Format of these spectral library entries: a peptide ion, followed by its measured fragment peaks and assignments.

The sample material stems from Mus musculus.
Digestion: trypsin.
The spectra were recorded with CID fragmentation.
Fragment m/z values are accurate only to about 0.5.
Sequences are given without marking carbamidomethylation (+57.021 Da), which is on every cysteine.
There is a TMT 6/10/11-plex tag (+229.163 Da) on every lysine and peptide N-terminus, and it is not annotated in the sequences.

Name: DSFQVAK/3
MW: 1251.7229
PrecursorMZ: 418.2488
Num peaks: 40
269.0 2
290.2 4
297.1 3
298.7 3
328.7 22
333.0 2
337.7 10 y4(2+)
338.4 2
340.3 3
345.5 5
354.2 25 b4(2+)
374.1 3
376.2 21 y1
377.3 3 y1 isotope
378.9 2
383.0 26
386.1 3
386.7 12
391.9 11
397.2 9
398.2 3
400.2 7
401.8 4
402.5 6
404.0 18 b5(2+) or a2
406.7 16
409.2 12
410.3 3
411.6 7
412.5 100 prec-18(3+)
413.7 4
425.2 10
439.3 8 b6(2+)
489.2 5
539.3 6
546.2 20 y3
547.1 4 y3 isotope
562.1 3
579.1 18 b3
580.1 3 b3 isotope
P(correct): 95%

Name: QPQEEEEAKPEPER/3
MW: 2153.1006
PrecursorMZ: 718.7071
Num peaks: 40
230.3 4
330.2 6 a1
358.3 19 b1
359.3 3 b1 isotope
384.2 4 y3-17
401.2 18 y3
402.2 4 y3 isotope
492.9 3 y6(2+)
528.5 20 y7(2+)
592.6 8
593.3 9
610.3 3 y5-17
627.2 15 y5
628.2 4 y5 isotope
657.2 12 y9(2+)
658.0 7
666.4 8
684.2 2
698.9 3
701.1 3
702.4 7
712.8 25
750.7 3
755.8 2
764.6 45 b9(2+)
841.3 7
842.2 4
863.6 3
877.7 61 b11(2+)
899.3 100 y13(2+)
954.7 6
963.3 7
970.5 5 b6
990.8 35 b13(2+)
998.9 29
999.9 29
1000.9 18
1099.3 5 b7
1100.5 4 b7 isotope
1170.4 3 b8
P(correct): 99%

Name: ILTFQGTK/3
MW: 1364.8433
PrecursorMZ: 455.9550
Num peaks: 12
331.8 2
343.7 1
376.2 2 y1
416.8 6 b5(2+)
444.1 6
445.3 2
450.0 100 prec-18(3+)
451.0 2
477.2 1 y2
495.8 4 b7(2+)
534.2 4 y3
704.3 1 b4
P(correct): 99%

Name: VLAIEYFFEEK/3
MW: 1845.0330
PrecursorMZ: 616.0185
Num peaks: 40
277.1 7
376.2 66 y1
377.2 15 y1 isotope
382.4 10
391.1 14 y4(2+)
391.8 9
406.1 6
459.8 23 b6(2+)
464.6 8 y5(2+)
465.4 8
487.1 8 y2-18
505.1 58 y2
506.1 21 y2 isotope
533.2 68 b7(2+)
533.9 42
559.5 14
580.9 7
584.3 7
588.2 11
595.4 9
598.1 21
599.1 11
601.9 8
604.0 8
605.7 8
606.6 55
607.3 68 b8(2+)
609.9 11 prec-18(3+)
634.2 43 y3
635.1 12 y3 isotope
671.6 100 b9(2+)
736.0 82 b10(2+)
755.2 9 b5
756.4 7
781.1 23 y4
782.1 11 y4 isotope
918.3 23 b6
919.3 12 b6 isotope
1065.3 20 b7
1066.6 20
P(correct): 99%

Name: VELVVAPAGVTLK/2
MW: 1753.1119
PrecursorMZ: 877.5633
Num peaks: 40
329.3 7 b1
376.3 10 y1
458.2 24 b2
459.2 7 b2 isotope
489.2 6 y2
571.3 26 b3
572.3 12
590.4 11 y3
591.3 6 y3 isotope
670.3 50 b4
671.3 29
746.3 7 y5
769.4 49 b5
770.5 43
789.4 6
840.4 75 b6
841.4 73
842.9 49
851.8 11
855.9 5
857.2 16
860.3 5
864.8 15
865.6 11
869.0 20
914.4 78 y7
915.6 100
985.4 30 y8
986.5 59
1001.2 8
1084.5 23 y9
1085.6 50
1165.6 8 y10-18
1183.6 9 y10
1184.7 23
1296.6 8 y11
1297.7 18
1426.7 15
1597.8 6
1600.8 5
P(correct): 99%